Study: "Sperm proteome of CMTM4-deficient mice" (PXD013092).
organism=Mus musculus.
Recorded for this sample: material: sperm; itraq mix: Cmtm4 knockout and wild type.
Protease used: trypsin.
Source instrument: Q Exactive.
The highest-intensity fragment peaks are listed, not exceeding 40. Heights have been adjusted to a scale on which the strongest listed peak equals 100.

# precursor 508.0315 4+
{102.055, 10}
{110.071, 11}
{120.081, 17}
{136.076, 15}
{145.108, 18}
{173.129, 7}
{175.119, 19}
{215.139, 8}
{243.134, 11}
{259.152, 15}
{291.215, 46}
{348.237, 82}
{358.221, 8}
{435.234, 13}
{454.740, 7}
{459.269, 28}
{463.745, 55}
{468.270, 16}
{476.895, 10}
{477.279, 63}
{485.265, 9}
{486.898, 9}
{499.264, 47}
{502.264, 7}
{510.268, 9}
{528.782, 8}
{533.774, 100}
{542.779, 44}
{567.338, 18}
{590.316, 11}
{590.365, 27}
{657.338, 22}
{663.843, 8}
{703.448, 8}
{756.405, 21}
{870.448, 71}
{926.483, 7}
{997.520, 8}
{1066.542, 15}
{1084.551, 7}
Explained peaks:
291.215: y1 +K[+144.1021]
348.237: y2 +G
477.279: y3 +E
590.365: y4 +L
703.448: y5 +L
468.270: b3 +[+144.1021]-VSH
567.338: b4 +V
435.234: b8++
926.483: b9 +G
463.745: b9++
997.520: b10 +A
499.264: b10++
1084.551: b11 +S
542.779: b11++
663.843: b13++ +LE
459.269: y3-H2O
454.740: b9-H2O++
1066.542: b11-H2O
533.774: b11-H2O++
590.316: b12-H2O++
215.139: internal-LE-CO
243.134: internal-LE
485.265: internal-ELLE
102.055: imm(E)
110.071: imm(H)
145.108: intact tag
Interpretation: [+144.1021]-VSHVSTGGGASLELLEGK[+144.1021]
Confidence in the match: almost certain
Modifications: an iTRAQ 4-plex tag on the N-terminus and an iTRAQ 4-plex tag on K18
Chemical formula: C82[13C]6H149N23[15N]2O29
Theoretical neutral mass: 2028.1095 Da
Mass error: -6.2 ppm
Bonds covered: 11 of 17
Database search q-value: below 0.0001
Neutral mass: 2028.097 Da
Order taken from the database: V1-H3, S5-G8, L12-E13